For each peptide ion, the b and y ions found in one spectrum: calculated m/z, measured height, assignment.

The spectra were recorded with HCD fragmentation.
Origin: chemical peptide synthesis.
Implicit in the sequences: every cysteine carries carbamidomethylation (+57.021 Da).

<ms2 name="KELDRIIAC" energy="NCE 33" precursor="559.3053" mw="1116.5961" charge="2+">
<mz_values>179.048 250.086 258.145 321.682 363.170 371.229 378.224 434.766 470.285 486.256 632.355 642.357 747.382 755.441 860.466 868.525 939.562 989.508</mz_values>
<intensity_values>100 52 6 6 3 3 10 22 21 4 13 6 16 8 56 18 19 52</intensity_values>
<annotation>"y1" "y2" "b2" "b5++" "y3" "b3" "b6++" "b7++" "b8++" "b4" "y5" "b5" "y6" "b6" "y7" "b7" "b8" "y8"</annotation>
</ms2>

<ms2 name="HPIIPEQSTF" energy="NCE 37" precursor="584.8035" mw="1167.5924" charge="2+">
<mz_values>166.086 235.119 267.134 279.674 344.195 348.203 461.287 558.340 687.382 708.320 815.441 902.473</mz_values>
<intensity_values>42 41 25 9 4 23 100 3 27 1 6 3</intensity_values>
<annotation>"y1" "b2" "y2" "b5++" "b6++" "b3" "b4" "b5" "b6" "y6" "b7" "b8"</annotation>
</ms2>

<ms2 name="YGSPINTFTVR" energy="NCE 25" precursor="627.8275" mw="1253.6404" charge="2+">
<mz_values>175.119 221.092 274.187 308.124 375.235 405.177 474.269 517.785 522.303 546.296 623.351 632.304 737.394 850.478 947.531 1034.563 1091.584</mz_values>
<intensity_values>4 17 2 20 5 1 100 40 9 1 11 1 30 9 39 6 9</intensity_values>
<annotation>"y1" "b2" "y2" "b3" "y3" "b4" "y8++" "y9++" "y4" "y10++" "y5" "b6" "y6" "y7" "y8" "y9" "y10"</annotation>
</ms2>

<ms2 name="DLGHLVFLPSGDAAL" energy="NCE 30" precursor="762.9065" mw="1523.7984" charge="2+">
<mz_values>132.102 203.139 229.118 423.199 496.782 536.283 626.322 630.309 635.351 661.841 743.393 782.420 895.504 1251.637</mz_values>
<intensity_values>8 17 10 15 7 23 7 38 26 4 5 45 100 8</intensity_values>
<annotation>"y1" "y2" "b2" "b4" "b9++" "b5" "b12++" "y7" "b6" "b13++" "y8" "b7" "b8" "b12"</annotation>
</ms2>

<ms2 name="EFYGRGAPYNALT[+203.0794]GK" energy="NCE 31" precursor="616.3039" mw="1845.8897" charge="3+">
<mz_values>147.113 204.134 277.118 439.711 521.243 578.265 613.783 621.345 653.304 675.854 781.363 785.897 806.425 878.416 1041.479 1066.542 1155.522 1226.559 1339.643</mz_values>
<intensity_values>32 100 20 4 5 31 78 5 12 3 78 4 5 3 23 3 21 42 53</intensity_values>
<annotation>"y1" "y2" "b2" "b8++" "b9++" "b10++" "b11++" "y4" "b5" "y11++" "b7" "y13++" "y6" "b8" "b9" "y8" "b10" "b11" "b12"</annotation>
</ms2>

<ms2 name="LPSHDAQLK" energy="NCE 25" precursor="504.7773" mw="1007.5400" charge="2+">
<mz_values>147.113 211.144 260.197 298.176 356.193 375.182 399.709 435.235 448.235 459.293 550.262 574.320 711.378 749.358 798.410 862.442 895.463</mz_values>
<intensity_values>7 7 2 2 5 2 17 2 100 4 4 5 6 6 24 6 8</intensity_values>
<annotation>"y1" "b2" "y2" "b3" "y6++" "b7++" "y7++" "b4" "y8++" "y4" "b5" "y5" "y6" "b7" "y7" "b8" "y8"</annotation>
</ms2>